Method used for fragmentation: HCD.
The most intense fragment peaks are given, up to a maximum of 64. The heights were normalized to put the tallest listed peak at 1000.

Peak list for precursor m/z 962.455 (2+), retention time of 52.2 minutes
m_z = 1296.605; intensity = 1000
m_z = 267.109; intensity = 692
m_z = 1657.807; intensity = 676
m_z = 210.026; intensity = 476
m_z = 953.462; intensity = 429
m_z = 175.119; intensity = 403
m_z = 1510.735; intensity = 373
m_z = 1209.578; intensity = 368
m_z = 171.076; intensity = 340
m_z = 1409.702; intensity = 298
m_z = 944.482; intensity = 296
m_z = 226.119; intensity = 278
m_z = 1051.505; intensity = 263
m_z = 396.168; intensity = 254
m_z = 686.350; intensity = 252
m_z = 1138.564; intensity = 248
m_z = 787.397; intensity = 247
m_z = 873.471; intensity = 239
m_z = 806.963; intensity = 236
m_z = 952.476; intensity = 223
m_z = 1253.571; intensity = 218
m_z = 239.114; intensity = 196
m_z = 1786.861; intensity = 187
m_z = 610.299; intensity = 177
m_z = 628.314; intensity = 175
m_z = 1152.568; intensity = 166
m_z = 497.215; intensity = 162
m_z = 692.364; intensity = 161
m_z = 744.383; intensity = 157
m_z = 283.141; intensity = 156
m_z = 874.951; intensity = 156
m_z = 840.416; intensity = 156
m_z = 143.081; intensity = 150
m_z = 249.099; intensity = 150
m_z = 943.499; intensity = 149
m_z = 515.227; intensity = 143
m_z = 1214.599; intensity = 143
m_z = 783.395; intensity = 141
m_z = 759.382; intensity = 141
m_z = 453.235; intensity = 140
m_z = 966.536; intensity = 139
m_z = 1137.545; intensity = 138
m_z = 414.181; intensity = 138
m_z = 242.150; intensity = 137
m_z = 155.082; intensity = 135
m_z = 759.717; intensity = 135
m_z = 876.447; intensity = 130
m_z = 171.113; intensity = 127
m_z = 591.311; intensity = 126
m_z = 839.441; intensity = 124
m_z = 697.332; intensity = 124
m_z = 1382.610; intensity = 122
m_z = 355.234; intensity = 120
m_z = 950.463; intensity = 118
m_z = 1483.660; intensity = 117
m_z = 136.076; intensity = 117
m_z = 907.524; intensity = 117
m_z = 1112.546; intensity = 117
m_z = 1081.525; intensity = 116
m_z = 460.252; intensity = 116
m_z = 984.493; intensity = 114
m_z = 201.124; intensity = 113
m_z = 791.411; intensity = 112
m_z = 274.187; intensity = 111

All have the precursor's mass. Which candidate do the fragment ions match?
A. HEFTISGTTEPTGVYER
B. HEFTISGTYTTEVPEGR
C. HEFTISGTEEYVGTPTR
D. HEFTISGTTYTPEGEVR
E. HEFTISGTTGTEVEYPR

D, that is, HEFTISGTTYTPEGEVR. Matched b and y ions by option: 14 for A, 15 for B, 13 for C, 18 for D and 14 for E.

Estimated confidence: very strong, 99%
Fragment annotation: 175.119 y1, 274.187 y2, 460.252 y4, 686.350 y6, 787.397 y7, 950.463 y8, 1051.505 y9, 1152.568 y10, 1209.578 y11, 1296.605 y12, 1409.702 y13, 1510.735 y14, 1657.807 y15, 1786.861 y16, 267.109 b2, 414.181 b3, 515.227 b4, 628.314 b5, 249.099 b2-H2O, 396.168 b3-H2O, 497.215 b4-H2O, 610.299 b5-H2O, 697.332 b6-H2O, 239.114 a2, 953.462 precursor-H2O^2, 201.124 internal IS, 136.076 Y immonium